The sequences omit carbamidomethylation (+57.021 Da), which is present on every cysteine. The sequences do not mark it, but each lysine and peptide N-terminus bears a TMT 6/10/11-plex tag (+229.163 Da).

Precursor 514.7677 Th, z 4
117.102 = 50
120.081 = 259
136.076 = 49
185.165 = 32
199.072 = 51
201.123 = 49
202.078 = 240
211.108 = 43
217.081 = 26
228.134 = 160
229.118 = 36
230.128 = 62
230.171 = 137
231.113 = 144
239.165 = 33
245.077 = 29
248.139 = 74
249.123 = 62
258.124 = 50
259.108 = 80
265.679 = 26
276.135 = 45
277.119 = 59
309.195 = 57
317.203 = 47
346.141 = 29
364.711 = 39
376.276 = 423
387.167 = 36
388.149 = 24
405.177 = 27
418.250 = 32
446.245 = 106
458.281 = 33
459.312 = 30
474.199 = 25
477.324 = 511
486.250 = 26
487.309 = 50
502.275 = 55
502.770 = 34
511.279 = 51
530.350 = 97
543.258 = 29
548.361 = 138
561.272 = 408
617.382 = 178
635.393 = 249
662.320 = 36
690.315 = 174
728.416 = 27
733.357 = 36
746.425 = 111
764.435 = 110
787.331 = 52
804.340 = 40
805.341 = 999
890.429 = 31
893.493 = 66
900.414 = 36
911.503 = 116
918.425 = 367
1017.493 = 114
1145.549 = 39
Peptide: SEDEDLVQFESATK, probability 99%
Molecular formula: C83[13C]8H144N18[15N]2O33 | Bonds covered: 13 of 13 | Precursor neutral mass: 2055.042 Da | Order taken from the database: none
Peak annotations:
117.102 = 50 (?)
120.081 = 259 (imm(F))
136.076 = 49 (?)
185.165 = 32 (?)
199.072 = 51 (internal ES-18)
201.123 = 49 (internal DL-28)
202.078 = 240 (?)
211.108 = 43 (?)
217.081 = 26 (internal ES)
228.134 = 160 (internal VQ)
229.118 = 36 (internal DL)
230.128 = 62 (?)
230.171 = 137 (whole tag)
231.113 = 144 (?)
239.165 = 33 (y2^2+)
245.077 = 29 (internal ED)
248.139 = 74 (internal QF-28)
249.123 = 62 (internal FE-28)
258.124 = 50 (?)
259.108 = 80 (internal FE-18)
265.679 = 26 (y3-18^2+)
276.135 = 45 (internal QF)
277.119 = 59 (internal FE)
309.195 = 57 (y4-18^2+)
317.203 = 47 (b1)
346.141 = 29 (?)
364.711 = 39 (?)
376.276 = 423 (y1)
387.167 = 36 (internal QFE-18)
388.149 = 24 (?)
405.177 = 27 (internal QFE)
418.250 = 32 (a2)
446.245 = 106 (b2)
458.281 = 33 (?)
459.312 = 30 (y2-18)
474.199 = 25 (?)
477.324 = 511 (y2)
486.250 = 26 (?)
487.309 = 50 (?)
502.275 = 55 (?)
502.770 = 34 (?)
511.279 = 51 (y7-18^2+)
530.350 = 97 (y3-18)
543.258 = 29 (b3-18)
548.361 = 138 (y3)
561.272 = 408 (b3)
617.382 = 178 (y4-18)
635.393 = 249 (y4)
662.320 = 36 (a4)
690.315 = 174 (b4)
728.416 = 27 (?)
733.357 = 36 (?)
746.425 = 111 (y5-18)
764.435 = 110 (y5)
787.331 = 52 (b5-18)
804.340 = 40 (?)
805.341 = 999 (b5)
890.429 = 31 (a6)
893.493 = 66 (y6-18)
900.414 = 36 (b6-18)
911.503 = 116 (y6)
918.425 = 367 (b6)
1017.493 = 114 (b7)
1145.549 = 39 (b8)

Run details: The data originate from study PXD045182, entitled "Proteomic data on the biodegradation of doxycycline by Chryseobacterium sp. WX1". The sample material stems from Chryseobacterium sp. P567. Experimental condition: strain: WX1; material: cells; time: 24 h; medium: doxycycline degradation medium. The proteins had been digested by trypsin. Acquired on Orbitrap Exploris 480 with HCD.